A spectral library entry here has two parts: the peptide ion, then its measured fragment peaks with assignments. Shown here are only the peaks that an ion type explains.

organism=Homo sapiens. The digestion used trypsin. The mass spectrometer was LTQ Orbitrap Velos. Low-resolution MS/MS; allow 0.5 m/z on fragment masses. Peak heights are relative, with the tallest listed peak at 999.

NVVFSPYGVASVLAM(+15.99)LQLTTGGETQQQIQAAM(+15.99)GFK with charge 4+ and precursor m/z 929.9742
BEGIN PEAKS
mz:313.3 int:335 b(3)
mz:351.2 int:313 y(3)
mz:547.3 int:202 b(5)
mz:569.3 int:320 y(5)
mz:640.3 int:256 y(6)
mz:768.5 int:806 y(7)
mz:769.4 int:345 y(7) 13C
mz:847.4 int:200 b(8)-NH3
mz:881.6 int:183 y(8)
mz:953.7 int:999 b(18)²⁺
mz:1004.0 int:497 b(19)²⁺
mz:1009.5 int:370 y(9)
mz:1045.8 int:568 b(20)-H2O²⁺
mz:1083.8 int:337 y(20)²⁺
mz:1120.6 int:284 y(10)-NH3
mz:1121.7 int:256 y(10)-NH3 13C
mz:1137.7 int:188 y(10)
mz:1157.4 int:685 y(21)²⁺
mz:1249.5 int:743 y(23)²⁺
mz:1366.8 int:258 y(12)
END PEAKS
Reliability: very strong